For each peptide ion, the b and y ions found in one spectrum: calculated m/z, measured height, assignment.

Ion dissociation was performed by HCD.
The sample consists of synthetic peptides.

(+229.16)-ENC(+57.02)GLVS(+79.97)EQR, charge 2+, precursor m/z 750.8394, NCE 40
175.119/639 (y1+)
303.178/999 (y2+)
359.213/430 (b1+)
432.220/70 (y3+)
473.256/180 (b2+)
633.286/170 (b3+)
690.308/619 (b4+)
803.392/619 (b5+)
902.460/120 (b6+)

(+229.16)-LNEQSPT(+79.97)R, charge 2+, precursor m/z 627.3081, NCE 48
175.119/999 (y1+)
343.254/669 (b1+)
457.297/829 (b2+)
586.340/929 (b3+)
714.398/789 (b4+)
801.430/330 (b5+)

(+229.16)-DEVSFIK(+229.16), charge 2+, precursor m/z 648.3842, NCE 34
345.197/659 (b1+)
376.276/999 (y1+)
474.240/869 (b2+)
489.360/360 (y2+)
573.308/509 (b3+)
636.428/270 (y3+)
660.340/330 (b4+)
723.460/460 (y4+)
807.409/310 (b5+)
822.529/210 (y5+)
920.493/220 (b6+)
951.571/160 (y6+)

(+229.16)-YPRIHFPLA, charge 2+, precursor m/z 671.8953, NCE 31
300.192/749 (y3+)
393.234/500 (b1+)
448.769/500 (b5++)
522.303/749 (b6++)
570.829/500 (b7++)
627.371/999 (b8++)
950.557/500 (y8+)
1043.599/500 (b6+)

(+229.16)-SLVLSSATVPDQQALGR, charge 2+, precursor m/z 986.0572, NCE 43
175.119/200 (y1+)
232.140/70 (y2+)
317.202/849 (b1+)
345.224/70 (y3+)
416.262/90 (y4+)
430.286/999 (b2+)
529.355/729 (b3+)
544.320/50 (y5+)
642.439/270 (b4+)
672.379/729 (y6+)
729.471/150 (b5+)
787.406/20 (y7+)
816.503/100 (b6+)
884.458/170 (y8+)
887.540/90 (b7+)
983.527/40 (y9+)
988.588/100 (b8+)
1084.575/30 (y10+)
1155.612/30 (y11+)
1242.644/50 (y12+)
1329.676/90 (y13+)
1442.760/80 (y14+)
1541.828/20 (y15+)
1654.912/20 (y16+)

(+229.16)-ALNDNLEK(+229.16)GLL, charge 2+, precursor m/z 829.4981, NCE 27
301.207/240 (b1+)
302.207/30 (y3+)
414.291/220 (b2+)
528.334/80 (b3+)
643.361/589 (b4+)
659.465/220 (y4+)
678.898/450 (b8++)
679.398/240 (y10++)
707.409/230 (b9++)
763.951/999 (b10++)
788.508/90 (y5+)
870.488/60 (b6+)
901.592/40 (y6+)
999.531/140 (b7+)
1015.635/280 (y7+)
1130.662/40 (y8+)
1244.705/80 (y9+)

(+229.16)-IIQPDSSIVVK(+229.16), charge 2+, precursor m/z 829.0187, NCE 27
343.254/500 (b1+)
376.276/500 (y1+)
456.338/500 (b2+)
584.397/999 (b3+)
796.477/250 (b5+)
861.561/250 (y6+)
1073.640/500 (y8+)

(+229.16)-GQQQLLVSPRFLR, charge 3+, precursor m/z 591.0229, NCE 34
175.119/999 (y1+)
287.192/110 (b1+)
288.203/50 (y2+)
344.716/180 (y5++)
388.232/120 (y6++)
415.250/270 (b2+)
435.271/80 (y3+)
437.767/100 (y7++)
494.309/80 (y8++)
543.309/340 (b3+)
550.851/60 (y9++)
614.880/60 (y10++)
668.899/90 (b10++)
671.367/719 (b4+)
678.909/70 (y11++)
688.425/60 (y5+)
742.433/120 (b11++)
742.938/110 (y12++)
775.457/80 (y6+)
784.451/340 (b5+)
798.975/330 (b12++)
874.526/70 (y7+)
897.536/160 (b6+)
987.610/30 (y8+)
996.604/30 (b7+)
1100.694/20 (y9+)

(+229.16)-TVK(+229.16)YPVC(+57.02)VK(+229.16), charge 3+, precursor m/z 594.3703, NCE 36
331.218/290 (b1+)
376.276/829 (y1+)
394.276/500 (b3++)
416.252/90 (y5++)
430.286/210 (b2+)
475.344/130 (y2+)
475.807/849 (b4++)
524.334/110 (b5++)
573.868/370 (b6++)
635.375/589 (y3+)
653.883/290 (b7++)
676.412/180 (y7++)
703.418/260 (b8++)
725.946/270 (y8++)
734.443/210 (y4+)
831.496/999 (y5+)
994.559/250 (y6+)

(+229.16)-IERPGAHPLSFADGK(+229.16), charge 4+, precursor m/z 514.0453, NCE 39
314.703/20 (b3++)
330.861/40 (b7+++)
343.254/10 (b1+)
363.212/20 (b8+++)
376.276/90 (y1+)
400.907/10 (b9+++)
427.258/70 (b6++)
429.917/40 (b10+++)
433.297/420 (y2+)
472.297/20 (b2+)
495.788/999 (b7++)
544.314/90 (b8++)
548.324/330 (y3+)
600.856/90 (b9++)
619.361/170 (y4+)
644.372/100 (b10++)
717.906/20 (b11++)
766.430/40 (y5+)
853.462/60 (y6+)
990.568/20 (b7+)

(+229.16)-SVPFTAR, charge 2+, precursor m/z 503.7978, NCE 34
175.119/999 (y1+)
246.156/70 (y2+)
296.166/10 (y5++)
317.202/360 (b1+)
347.204/30 (y3+)
416.271/879 (b2+)
494.272/30 (y4+)
513.323/30 (b3+)
591.325/460 (y5+)
660.392/360 (b4+)
690.393/120 (y6+)
761.440/260 (b5+)
832.477/180 (b6+)

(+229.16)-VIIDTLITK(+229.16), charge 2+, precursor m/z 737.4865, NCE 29
329.239/539 (b1+)
376.276/649 (y1+)
442.323/609 (b2+)
477.323/400 (y2+)
555.407/280 (b3+)
590.407/330 (y3+)
670.434/999 (b4+)
703.492/80 (y4+)
771.481/100 (b5+)
804.539/819 (y5+)
884.565/170 (b6+)
919.566/340 (y6+)
997.649/280 (b7+)
1032.650/629 (y7+)
1098.697/200 (b8+)
1145.734/619 (y8+)